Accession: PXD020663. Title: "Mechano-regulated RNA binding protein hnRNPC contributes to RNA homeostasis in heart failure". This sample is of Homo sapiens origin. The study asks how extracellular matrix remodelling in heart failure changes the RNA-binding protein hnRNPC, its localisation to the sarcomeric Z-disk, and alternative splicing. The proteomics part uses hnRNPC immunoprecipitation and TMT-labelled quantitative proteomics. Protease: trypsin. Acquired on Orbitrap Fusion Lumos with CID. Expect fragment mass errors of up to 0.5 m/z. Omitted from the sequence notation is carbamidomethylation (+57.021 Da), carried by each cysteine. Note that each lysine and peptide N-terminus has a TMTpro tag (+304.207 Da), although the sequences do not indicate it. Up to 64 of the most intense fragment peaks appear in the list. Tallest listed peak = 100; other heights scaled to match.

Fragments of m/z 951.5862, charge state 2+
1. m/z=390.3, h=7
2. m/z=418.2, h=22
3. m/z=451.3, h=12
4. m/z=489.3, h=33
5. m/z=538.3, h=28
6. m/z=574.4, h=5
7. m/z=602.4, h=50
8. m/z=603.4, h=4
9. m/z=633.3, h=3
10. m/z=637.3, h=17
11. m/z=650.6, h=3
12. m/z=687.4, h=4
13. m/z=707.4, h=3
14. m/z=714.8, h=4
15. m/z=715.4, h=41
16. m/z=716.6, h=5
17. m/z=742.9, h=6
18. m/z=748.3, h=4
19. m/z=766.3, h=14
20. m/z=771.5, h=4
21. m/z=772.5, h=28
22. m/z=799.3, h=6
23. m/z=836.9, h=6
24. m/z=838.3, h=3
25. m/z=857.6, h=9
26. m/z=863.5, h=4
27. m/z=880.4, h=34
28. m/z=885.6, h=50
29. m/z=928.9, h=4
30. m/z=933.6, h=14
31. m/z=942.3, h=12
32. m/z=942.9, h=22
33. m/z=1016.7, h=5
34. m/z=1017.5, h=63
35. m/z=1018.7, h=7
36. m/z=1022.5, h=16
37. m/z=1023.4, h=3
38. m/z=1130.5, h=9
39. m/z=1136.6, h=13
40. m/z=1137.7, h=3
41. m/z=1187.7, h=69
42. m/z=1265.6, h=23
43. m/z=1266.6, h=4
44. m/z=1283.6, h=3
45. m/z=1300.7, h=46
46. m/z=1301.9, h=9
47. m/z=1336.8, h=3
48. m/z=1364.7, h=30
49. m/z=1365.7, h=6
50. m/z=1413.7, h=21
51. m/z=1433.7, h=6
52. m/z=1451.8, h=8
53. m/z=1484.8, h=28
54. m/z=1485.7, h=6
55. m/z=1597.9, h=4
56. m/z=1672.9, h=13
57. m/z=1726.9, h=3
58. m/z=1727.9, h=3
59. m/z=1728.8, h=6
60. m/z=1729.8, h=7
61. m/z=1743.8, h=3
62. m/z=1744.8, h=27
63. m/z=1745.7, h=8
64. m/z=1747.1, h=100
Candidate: LAILGIHNEVSK (99%)
PTMs: only the fixed ones
Elemental formula: C74[13C]14H150N18[15N]4O23
Error: -0.9 ppm
Bonds covered: 11 of 11
Neutral mass: 1901.158 Da
Order not shown by the fragments: none
Marked peaks: 1187.7 -> y8, 1017.5 -> y6, 885.6 -> b6, 602.4 -> b3, 1300.7 -> y9, 715.4 -> b4, 880.4 -> y5, 489.3 -> b2, 1364.7 -> b10, 1484.8 -> y11, 538.3 -> y2, 772.5 -> b5, 1265.6 -> b9, 418.2 -> b1, 1413.7 -> y10, 637.3 -> y3, 1022.5 -> b7, 766.3 -> y4, 1136.6 -> b8, 451.3 -> y1, 942.3 -> p-H2O^2+, 1130.5 -> y7, 1301.9 -> y9 M+1, 857.6 -> a6, 1451.8 -> b11, 390.3 -> a1, 1433.7 -> b11-H2O, 1485.7 -> y11 M+1, 1365.7 -> b10 M+1, 742.9 -> y11^2+, 716.6 -> b4 M+1, 574.4 -> a3, 1266.6 -> b9 M+1, 863.5 -> y5-NH3, 603.4 -> b3 M+1, 748.3 -> y4-H2O, 687.4 -> a4, 1023.4 -> b7 M+1, 633.3 -> b9^2+, 1137.7 -> b8 M+1, 1336.8 -> a10, 707.4 -> y10^2+, 1283.6 -> y9-NH3